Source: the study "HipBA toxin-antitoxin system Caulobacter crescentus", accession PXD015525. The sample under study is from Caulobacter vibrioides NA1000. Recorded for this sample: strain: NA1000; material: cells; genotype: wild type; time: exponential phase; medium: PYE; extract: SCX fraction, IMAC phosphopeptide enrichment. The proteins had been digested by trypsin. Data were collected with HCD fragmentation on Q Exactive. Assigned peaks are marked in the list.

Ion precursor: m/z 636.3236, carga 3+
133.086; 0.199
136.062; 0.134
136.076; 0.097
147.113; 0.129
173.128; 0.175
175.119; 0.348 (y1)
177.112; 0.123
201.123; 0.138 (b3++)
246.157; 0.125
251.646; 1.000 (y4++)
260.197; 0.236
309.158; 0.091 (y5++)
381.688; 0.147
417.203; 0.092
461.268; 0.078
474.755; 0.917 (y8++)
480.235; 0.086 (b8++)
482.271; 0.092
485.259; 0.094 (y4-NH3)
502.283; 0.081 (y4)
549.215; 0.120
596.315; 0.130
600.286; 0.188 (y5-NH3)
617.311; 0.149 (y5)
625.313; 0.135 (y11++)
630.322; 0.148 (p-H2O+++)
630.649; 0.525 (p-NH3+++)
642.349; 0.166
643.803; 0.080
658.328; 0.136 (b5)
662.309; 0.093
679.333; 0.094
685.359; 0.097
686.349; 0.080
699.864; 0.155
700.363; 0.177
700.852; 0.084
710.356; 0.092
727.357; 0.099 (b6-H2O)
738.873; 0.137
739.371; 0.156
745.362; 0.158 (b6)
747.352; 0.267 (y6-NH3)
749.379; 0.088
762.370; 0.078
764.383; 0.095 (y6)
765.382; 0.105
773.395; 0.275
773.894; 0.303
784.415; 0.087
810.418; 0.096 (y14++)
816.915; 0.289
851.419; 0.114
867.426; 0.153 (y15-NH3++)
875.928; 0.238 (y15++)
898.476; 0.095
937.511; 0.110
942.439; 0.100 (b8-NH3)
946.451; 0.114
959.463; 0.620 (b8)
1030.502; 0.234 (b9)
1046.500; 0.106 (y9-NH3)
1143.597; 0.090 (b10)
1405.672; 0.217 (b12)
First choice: RMLQESVDALFDNGRR
Probability correct: 99%
Next best: none found
Modifications: none
Chemical formula: C79H131N27O26S
Mass error: +0.5 ppm
Source protein: DNA-directed RNA polymerase subunit beta' (rpoC, Q9AAU1)
Location: 299-314
Observed mass: 1905.949 Da
Order not fixed by the main ion series: Q4-E5, V7-D8, N13-R15